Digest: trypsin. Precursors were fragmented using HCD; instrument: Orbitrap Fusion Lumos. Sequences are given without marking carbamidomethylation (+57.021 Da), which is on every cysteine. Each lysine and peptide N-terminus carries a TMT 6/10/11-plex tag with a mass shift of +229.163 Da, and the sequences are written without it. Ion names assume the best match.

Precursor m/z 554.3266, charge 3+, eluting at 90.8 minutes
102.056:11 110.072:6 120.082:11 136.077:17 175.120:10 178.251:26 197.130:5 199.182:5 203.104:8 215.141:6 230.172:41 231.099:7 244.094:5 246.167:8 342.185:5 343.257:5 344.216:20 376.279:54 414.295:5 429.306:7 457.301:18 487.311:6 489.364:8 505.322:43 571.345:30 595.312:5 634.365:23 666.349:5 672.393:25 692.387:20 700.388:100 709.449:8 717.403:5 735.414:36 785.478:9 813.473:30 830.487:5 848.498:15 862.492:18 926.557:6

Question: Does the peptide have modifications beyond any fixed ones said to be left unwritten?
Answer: None.

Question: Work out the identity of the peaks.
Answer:
  376.279 y1 +K
  505.322 y2 +E
  634.365 y3 +E
  735.414 y4 +T
  848.498 y5 +L
  344.216 b1 +N
  457.301 b2 +I
  571.345 b3 +N
  700.388 b4 +E
  813.473 b5 +I
  926.557 b6 +L
  487.311 y2-H2O
  717.403 y4-H2O
  830.487 y5-H2O
  429.306 a2
  672.393 a4
  785.478 a5
  197.130 internal LT-H2O
  203.104 internal TE-CO
  215.141 internal LT
  231.099 internal TE
  244.094 internal NE
  102.056 imm. E
  230.172 tag ion

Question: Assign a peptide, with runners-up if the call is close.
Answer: NINEILTEEK
Assignment confidence: very high, 99%

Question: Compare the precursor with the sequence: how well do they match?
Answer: Computed m/z 554.3222, giving +7.9 ppm error.

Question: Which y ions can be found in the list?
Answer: y1, y2, y3, y4 and y5.